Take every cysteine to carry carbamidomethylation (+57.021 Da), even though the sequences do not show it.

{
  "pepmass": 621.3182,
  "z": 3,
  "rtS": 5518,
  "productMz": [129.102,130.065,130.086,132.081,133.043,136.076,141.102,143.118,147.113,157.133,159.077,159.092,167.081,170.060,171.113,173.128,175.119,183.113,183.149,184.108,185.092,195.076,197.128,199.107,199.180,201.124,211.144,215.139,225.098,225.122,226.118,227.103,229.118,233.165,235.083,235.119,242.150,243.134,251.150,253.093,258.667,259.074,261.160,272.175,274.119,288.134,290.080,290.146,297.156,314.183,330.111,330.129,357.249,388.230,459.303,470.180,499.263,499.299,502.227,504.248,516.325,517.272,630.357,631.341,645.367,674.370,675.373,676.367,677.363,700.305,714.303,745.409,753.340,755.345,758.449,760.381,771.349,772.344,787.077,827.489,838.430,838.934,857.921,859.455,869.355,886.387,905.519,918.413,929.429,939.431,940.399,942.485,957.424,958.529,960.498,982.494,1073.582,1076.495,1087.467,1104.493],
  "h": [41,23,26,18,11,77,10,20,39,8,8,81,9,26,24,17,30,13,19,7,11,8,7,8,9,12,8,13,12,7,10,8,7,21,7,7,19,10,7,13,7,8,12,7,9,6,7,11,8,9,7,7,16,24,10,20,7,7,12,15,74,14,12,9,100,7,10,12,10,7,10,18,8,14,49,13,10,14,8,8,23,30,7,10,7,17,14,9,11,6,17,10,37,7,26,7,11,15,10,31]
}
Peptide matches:
1. WPDREAMAFLEGGVRK	0.99
Chemical formula: C83H128N24O23S
Calculated mass: 1860.9305 Da
Mass error: +1.2 ppm
Cleavages seen: 9 of 15
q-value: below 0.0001
Stretches of unproven order: P2-A6, G13-R15
Ions assigned:
- 645.367: y6
- 159.092: imm. W
- 516.325: y5
- 758.449: y7
- 129.102: y1-18
- 147.113: y1
- 957.424: b8
- 1104.493: b9
- 838.934: y15^2+ iso1
- 130.086: y1-17
- 838.430: y15^2+
- 886.387: b7
- 940.399: b8-17
- 1076.495: a9
- 755.345: b6
- 905.519: y8
- 929.429: a8
- 459.303: y4
- 1087.467: b9-17
- 314.183: y6-18^2+
- 499.299: y5-17
- 869.355: b7-17
- 258.667: y5^2+
- 700.305: int PDREAM

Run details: This sample is of Dicentrarchus labrax origin. Sample conditions: material: liver; time: 85 days of feeding. Digestion protease: trypsin. Data acquired on Q Exactive.